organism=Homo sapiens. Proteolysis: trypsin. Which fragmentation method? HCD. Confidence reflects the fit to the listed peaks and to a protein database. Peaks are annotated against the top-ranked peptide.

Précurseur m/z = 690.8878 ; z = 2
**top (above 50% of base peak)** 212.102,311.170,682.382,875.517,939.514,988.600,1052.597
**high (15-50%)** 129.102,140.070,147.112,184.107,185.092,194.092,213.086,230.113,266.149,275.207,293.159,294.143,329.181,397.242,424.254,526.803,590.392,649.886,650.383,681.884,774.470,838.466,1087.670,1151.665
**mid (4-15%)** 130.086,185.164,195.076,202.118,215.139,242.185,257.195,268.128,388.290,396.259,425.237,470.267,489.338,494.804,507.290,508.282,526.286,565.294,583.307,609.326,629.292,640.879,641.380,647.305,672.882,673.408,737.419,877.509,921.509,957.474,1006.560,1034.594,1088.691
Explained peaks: {"147.112": "y1", "275.207": "y2", "388.290": "y3", "489.338": "y4", "737.419": "y6", "838.466": "y7", "939.514": "y8", "1052.597": "y9", "526.803": "y9^2", "1151.665": "y10", "230.113": "b2", "329.181": "b3", "129.102": "y1-H2O", "130.086": "y1-NH3", "257.195": "y2-H2O", "774.470": "y7-CH4SO", "875.517": "y8-CH4SO", "921.509": "y8-H2O", "988.600": "y9-CH4SO", "1034.594": "y9-H2O", "494.804": "y9-CH4SO^2", "1087.670": "y10-CH4SO", "212.102": "b2-H2O", "213.086": "b2-NH3", "311.170": "b3-H2O", "424.254": "b4-H2O", "425.237": "b4-NH3", "526.286": "b5-NH3", "609.326": "b11-NH3^2", "202.118": "a2", "681.884": "precursor-H2O^2", "682.382": "precursor-NH3^2", "215.139": "internal-IT", "242.185": "internal-LK"}
Top hit: QTVITTM[Oxidation]TTLKK (very strong)
Chemical formula: C59H109N15O20S; Monoisotopic mass: 1379.7694 Da; Precursor error: -6.0 ppm; Matched intensity: 66%; Bond coverage: 9 of 11; Source protein: BBSome complex member BBS1 (BBS1, Q8NFJ9); Location: 197-208; Protein's organism: Homo sapiens; Residues whose order the peaks leave open: Q1-T2, M7-T8